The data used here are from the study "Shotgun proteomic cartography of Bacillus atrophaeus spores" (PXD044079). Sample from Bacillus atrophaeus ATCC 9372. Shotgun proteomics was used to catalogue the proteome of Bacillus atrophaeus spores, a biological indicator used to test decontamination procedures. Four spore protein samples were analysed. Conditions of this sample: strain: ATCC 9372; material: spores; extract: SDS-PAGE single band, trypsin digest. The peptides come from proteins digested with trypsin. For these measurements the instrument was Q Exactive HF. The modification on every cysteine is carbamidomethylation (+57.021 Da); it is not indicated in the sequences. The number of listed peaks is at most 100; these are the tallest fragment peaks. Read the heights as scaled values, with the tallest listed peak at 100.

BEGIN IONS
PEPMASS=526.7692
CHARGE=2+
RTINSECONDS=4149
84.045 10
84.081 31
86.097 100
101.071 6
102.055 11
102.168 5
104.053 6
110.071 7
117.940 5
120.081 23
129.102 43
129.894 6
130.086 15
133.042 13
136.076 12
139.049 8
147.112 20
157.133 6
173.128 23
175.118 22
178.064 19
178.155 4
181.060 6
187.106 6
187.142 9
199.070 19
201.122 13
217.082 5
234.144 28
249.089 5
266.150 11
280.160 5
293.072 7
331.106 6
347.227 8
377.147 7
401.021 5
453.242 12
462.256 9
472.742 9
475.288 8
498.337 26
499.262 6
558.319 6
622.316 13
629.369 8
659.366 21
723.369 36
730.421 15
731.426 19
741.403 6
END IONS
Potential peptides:
  [Acetyl]-SSLTM[Oxidation]QISK | 99%
Molecular formula: C43H77N11O17S | Theoretical neutral mass: 1051.5220 Da | Error: +1.8 ppm | Matched intensity: 56% | Cleavages seen: 7 of 8 | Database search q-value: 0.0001 | Protein: Aldehyde dehydrogenase (BATR1942_08325, A0ABM5LXD2) | Location: 2-10 | Order not fixed by the main ion series: S1-S2
Interpreted peaks:
* 84.045 = immonium Q-NH3
* 84.081 = immonium K-NH3
* 86.097 = immonium L/I
* 101.071 = immonium Q
* 102.055 = a1
* 104.053 = immonium M
* 129.102 = y1-H2O
* 130.086 = y1-NH3
* 147.112 = y1
* 199.070 = b2-H2O
* 217.082 = b2
* 234.144 = y2
* 347.227 = y3
* 377.147 = int TM[Oxidation]Q
* 453.242 = y8-H2O^2+
* 475.288 = y4
* 558.319 = y5-CH4SO
* 622.316 = y5
* 659.366 = y6-CH4SO
* 723.369 = y6